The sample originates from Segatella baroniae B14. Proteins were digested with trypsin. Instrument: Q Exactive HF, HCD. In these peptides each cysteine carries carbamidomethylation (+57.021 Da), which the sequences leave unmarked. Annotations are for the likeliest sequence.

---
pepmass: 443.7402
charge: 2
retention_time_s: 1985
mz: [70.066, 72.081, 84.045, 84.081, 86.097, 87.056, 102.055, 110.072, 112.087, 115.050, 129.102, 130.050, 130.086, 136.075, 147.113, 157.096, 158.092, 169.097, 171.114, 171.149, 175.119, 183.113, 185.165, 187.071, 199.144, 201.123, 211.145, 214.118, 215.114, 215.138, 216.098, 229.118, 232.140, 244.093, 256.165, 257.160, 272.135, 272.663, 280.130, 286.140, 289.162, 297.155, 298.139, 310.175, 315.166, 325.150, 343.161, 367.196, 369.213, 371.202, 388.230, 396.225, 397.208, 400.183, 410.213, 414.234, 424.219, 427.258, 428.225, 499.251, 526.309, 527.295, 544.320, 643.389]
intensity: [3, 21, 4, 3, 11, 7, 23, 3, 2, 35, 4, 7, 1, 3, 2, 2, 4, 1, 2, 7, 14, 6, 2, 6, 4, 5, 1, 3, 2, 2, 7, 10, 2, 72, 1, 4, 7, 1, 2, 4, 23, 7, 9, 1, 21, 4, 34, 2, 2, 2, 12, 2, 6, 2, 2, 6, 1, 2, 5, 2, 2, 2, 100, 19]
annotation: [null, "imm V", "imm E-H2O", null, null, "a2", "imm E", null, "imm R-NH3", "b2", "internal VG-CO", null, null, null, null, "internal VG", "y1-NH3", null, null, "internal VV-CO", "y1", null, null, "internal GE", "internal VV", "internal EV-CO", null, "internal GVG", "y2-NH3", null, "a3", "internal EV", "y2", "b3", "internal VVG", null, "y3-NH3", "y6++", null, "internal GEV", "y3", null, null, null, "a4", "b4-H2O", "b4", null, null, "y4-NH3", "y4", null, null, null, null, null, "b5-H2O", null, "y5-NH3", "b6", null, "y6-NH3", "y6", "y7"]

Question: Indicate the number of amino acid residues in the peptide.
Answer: A total of 10 residues.

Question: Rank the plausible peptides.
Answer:
1. GGEVVGVGGR [confident]

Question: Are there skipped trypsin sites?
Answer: No.